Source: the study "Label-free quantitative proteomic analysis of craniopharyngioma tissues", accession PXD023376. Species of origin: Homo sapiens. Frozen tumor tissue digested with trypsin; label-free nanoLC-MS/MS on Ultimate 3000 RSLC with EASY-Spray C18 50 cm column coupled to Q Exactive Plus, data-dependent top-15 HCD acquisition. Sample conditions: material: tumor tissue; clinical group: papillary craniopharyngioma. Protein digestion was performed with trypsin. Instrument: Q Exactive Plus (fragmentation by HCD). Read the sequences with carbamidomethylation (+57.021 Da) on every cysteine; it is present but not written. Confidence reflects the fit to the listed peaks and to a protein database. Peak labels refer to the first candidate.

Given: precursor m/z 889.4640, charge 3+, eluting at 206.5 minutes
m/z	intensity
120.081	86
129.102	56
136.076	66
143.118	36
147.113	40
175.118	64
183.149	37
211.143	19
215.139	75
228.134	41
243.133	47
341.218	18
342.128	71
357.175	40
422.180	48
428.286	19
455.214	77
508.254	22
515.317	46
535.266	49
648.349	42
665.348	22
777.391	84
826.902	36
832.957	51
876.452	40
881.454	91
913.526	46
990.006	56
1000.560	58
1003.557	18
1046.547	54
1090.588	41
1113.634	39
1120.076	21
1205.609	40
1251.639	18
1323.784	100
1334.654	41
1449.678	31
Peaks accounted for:
- 881.454: y7
- 120.081: imm(F)
- 215.139: a2
- 136.076: imm(Y)
- 175.118: y1
- 990.006: y16^2
- 1046.547: y17^2
- 243.133: b2
- 357.175: b3
- 876.452: y14^2
- 826.902: y13^2
- 508.254: y4
- 1120.076: y18^2
- 341.218: internal LNL
- 1251.639: y10
Top hit: LENAFLNLVQCIQNKPLYFADR (confidence 0.99)
Chemical formula: C121H188N32O34S
Calculated mass: 2665.3686 Da
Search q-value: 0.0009
Protein: Annexin A2 (ANXA2, P07355)
Protein positions: 252-273
Organism: Homo sapiens
Observed mass: 2665.370 Da
Peptide ends: one end was not made by the enzyme
Residues the ladder does not order: L1-E2, N7-L8, Q10-I12, Q13-K15, P16-Y18, F19-D21